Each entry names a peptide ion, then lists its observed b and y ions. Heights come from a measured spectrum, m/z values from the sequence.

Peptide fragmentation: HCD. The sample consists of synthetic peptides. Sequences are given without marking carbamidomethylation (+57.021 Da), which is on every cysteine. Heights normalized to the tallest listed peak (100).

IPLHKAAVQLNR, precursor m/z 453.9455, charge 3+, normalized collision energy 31
- '175.119' '31' <y1>
- '211.144' '37' <b2>
- '402.246' '25' <y3>
- '450.275' '16' <y8++>
- '518.804' '100' <y9++>
- '530.305' '38' <y4>
- '575.346' '42' <y10++>
- '623.873' '83' <y11++>
- '629.373' '33' <y5>
- '771.447' '26' <y7>
- '899.542' '22' <y8>

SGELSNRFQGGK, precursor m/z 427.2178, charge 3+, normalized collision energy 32
- '131.081' '1' <y3++>
- '145.061' '68' <b2>
- '147.113' '38' <y1>
- '195.111' '1' <y4++>
- '204.134' '25' <y2>
- '261.156' '53' <y3>
- '274.103' '35' <b3>
- '346.696' '3' <y6++>
- '387.187' '5' <b4>
- '389.214' '7' <y4>
- '403.717' '17' <y7++>
- '447.233' '100' <y8++>
- '503.775' '87' <y9++>
- '536.283' '9' <y5>
- '568.296' '24' <y10++>
- '596.807' '43' <y11++>
- '692.384' '5' <y6>
- '806.427' '12' <y7>
- '893.459' '37' <y8>
- '1006.543' '7' <y9>

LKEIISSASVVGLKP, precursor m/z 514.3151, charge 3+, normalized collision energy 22
- '116.071' '98' <y1>
- '242.186' '14' <b2>
- '244.166' '32' <y2>
- '257.173' '24' <y5++>
- '299.202' '13' <b5++>
- '306.708' '7' <y6++>
- '342.718' '3' <b6++>
- '350.224' '8' <y7++>
- '357.250' '6' <y3>
- '371.229' '3' <b3>
- '385.742' '2' <y8++>
- '386.234' '3' <b7++>
- '414.271' '81' <y4>
- '421.753' '6' <b8++>
- '429.258' '1' <y9++>
- '465.269' '15' <b9++>
- '472.774' '1' <y10++>
- '484.313' '11' <b4>
- '513.340' '100' <y5>
- '514.803' '35' <b10++>
- '529.316' '1' <y11++>
- '564.337' '7' <b11++>
- '592.848' '10' <b12++>
- '597.397' '19' <b5>
- '612.408' '15' <y6>
- '649.390' '9' <b13++>
- '684.429' '6' <b6>
- '699.440' '30' <y7>
- '713.437' '40' <b14++>
- '714.427' '8' <y14++>
- '770.477' '6' <y8>
- '771.461' '9' <b7>
- '842.498' '13' <b8>
- '857.509' '5' <y9>
- '929.530' '17' <b9>
- '944.541' '5' <y10>
- '1028.599' '18' <b10>
- '1127.667' '5' <b11>
- '1184.688' '11' <b12>
- '1297.773' '24' <b13>
- '1299.752' '3' <y13>

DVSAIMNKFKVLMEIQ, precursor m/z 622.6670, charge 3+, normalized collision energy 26
- '147.076' '100' <y1>
- '215.103' '21' <b2>
- '260.160' '16' <y2>
- '302.135' '8' <b3>
- '373.172' '18' <b4>
- '486.256' '17' <b5>
- '617.296' '4' <b6>
- '673.879' '2' <b12++>
- '690.873' '2' <y11++>
- '731.339' '1' <b7>
- '739.399' '7' <b13++>
- '747.415' '6' <y12++>
- '782.933' '4' <y13++>
- '803.920' '24' <b14++>
- '826.449' '32' <y14++>
- '860.462' '16' <b15++>
- '1006.503' '5' <b9>

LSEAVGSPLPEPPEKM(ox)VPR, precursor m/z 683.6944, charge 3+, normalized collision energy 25
- '175.119' '5' <y1>
- '201.123' '16' <b2>
- '330.166' '9' <b3>
- '401.203' '24' <b4>
- '485.263' '19' <y8++>
- '500.271' '11' <b5>
- '557.293' '2' <b6>
- '598.311' '29' <y10++>
- '644.325' '4' <b7>
- '654.853' '3' <y11++>
- '703.379' '50' <y12++>
- '746.895' '18' <y13++>
- '766.404' '6' <b15++>
- '775.406' '100' <y14++>
- '775.413' '100' <y6>
- '824.940' '32' <y15++>
- '860.459' '31' <y16++>
- '889.456' '4' <b17++>
- '924.980' '19' <y17++>
- '968.496' '8' <y18++>
- '1195.614' '8' <y10>

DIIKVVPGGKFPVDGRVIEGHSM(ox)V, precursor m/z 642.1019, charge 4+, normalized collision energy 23
- '118.086' '27' <y1>
- '229.118' '37' <b2>
- '265.122' '5' <y2>
- '342.202' '11' <b3>
- '352.154' '13' <y3>
- '471.238' '12' <y13+++>
- '520.261' '24' <y14+++>
- '550.779' '57' <y10++>
- '562.959' '6' <y15+++>
- '569.366' '7' <b5>
- '577.850' '57' <b11++>
- '633.324' '60' <y18+++>
- '668.434' '24' <b6>
- '699.370' '19' <y20+++>
- '706.354' '100' <y13++>
- '733.424' '29' <b14++>
- '738.751' '18' <b21+++>
- '742.068' '23' <y21+++>
- '767.762' '9' <b22+++>
- '779.763' '11' <y22+++>
- '779.888' '17' <y14++>
- '839.986' '9' <b16++>
- '879.530' '10' <b9>
- '949.483' '9' <y18++>
- '1007.625' '8' <b10>

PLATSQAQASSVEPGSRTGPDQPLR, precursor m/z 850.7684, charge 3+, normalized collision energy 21
- '211.144' '81' <b2>
- '282.181' '62' <b3>
- '383.229' '38' <b4>
- '513.314' '69' <y4>
- '640.839' '100' <y12++>
- '669.357' '22' <b7>
- '705.360' '31' <y13++>
- '798.410' '33' <y15++>
- '841.926' '76' <y16++>
- '877.445' '50' <y17++>
- '941.474' '91' <y18++>
- '976.993' '88' <y19++>
- '1019.495' '43' <b21++>
- '1041.022' '47' <y20++>
- '1084.538' '86' <y21++>
- '1135.062' '65' <y22++>
- '1170.581' '98' <y23++>

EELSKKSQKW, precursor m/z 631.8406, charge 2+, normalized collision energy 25
- '205.097' '2' <y1>
- '259.092' '14' <b2>
- '333.192' '9' <y2>
- '372.177' '4' <b3>
- '446.256' '2' <y7++>
- '502.798' '20' <y8++>
- '529.796' '100' <b9++>
- '548.283' '6' <y4>
- '567.319' '9' <y9++>
- '676.378' '9' <y5>
- '715.398' '3' <b6>
- '804.473' '6' <y6>
- '891.505' '12' <y7>
- '930.489' '9' <b8>
- '1004.589' '7' <y8>
- '1058.584' '3' <b9>

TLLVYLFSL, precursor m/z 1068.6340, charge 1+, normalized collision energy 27
- '215.139' '37' <b2>
- '328.223' '100' <b3>
- '366.202' '22' <y3>
- '427.292' '67' <b4>
- '590.355' '65' <b5>
- '703.439' '36' <b6>
- '937.539' '39' <b8>

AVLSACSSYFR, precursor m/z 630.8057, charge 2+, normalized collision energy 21
- '171.113' '36' <b2>
- '175.119' '4' <y1>
- '284.197' '26' <b3>
- '322.187' '5' <y2>
- '371.229' '10' <b4>
- '442.266' '6' <b5>
- '445.695' '2' <y7++>
- '485.251' '3' <y3>
- '489.211' '5' <y8++>
- '545.753' '100' <y9++>
- '572.283' '6' <y4>
- '595.287' '4' <y10++>
- '602.297' '5' <b6>
- '659.315' '16' <y5>
- '689.329' '2' <b7>
- '776.361' '1' <b8>
- '819.345' '41' <y6>
- '890.383' '30' <y7>
- '939.424' '1' <b9>
- '977.415' '69' <y8>
- '1086.492' '2' <b10>
- '1090.499' '36' <y9>